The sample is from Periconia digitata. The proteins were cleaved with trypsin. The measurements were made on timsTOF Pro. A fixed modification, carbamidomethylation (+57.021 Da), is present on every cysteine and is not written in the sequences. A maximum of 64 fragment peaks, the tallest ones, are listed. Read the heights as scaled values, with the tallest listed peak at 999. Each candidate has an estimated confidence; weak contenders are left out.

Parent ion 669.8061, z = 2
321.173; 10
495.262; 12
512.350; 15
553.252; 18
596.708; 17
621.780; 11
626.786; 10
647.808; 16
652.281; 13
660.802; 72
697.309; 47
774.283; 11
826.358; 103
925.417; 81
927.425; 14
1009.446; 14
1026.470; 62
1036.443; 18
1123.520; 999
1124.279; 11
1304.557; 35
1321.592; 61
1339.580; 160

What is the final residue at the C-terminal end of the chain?
R (arginine).

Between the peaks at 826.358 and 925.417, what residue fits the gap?
The difference is 99.059, which corresponds to valine (V), residue mass 99.068.

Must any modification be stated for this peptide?
The answer is no.

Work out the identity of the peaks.
697.309,y5
826.358,y6
925.417,y7
1026.470,y8
1123.520,y9
1009.446,y8-17
553.252,y9-18^2
495.262,b5-18
660.802,precursor-18^2

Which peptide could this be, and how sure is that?
SQPTVEEEYTR (very high)

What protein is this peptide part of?
GAT domain-containing protein (PDIGIT_LOCUS9675, A0A9W4UKY4), residues 456 to 466.

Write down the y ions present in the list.
y5, y6, y7, y8 and y9.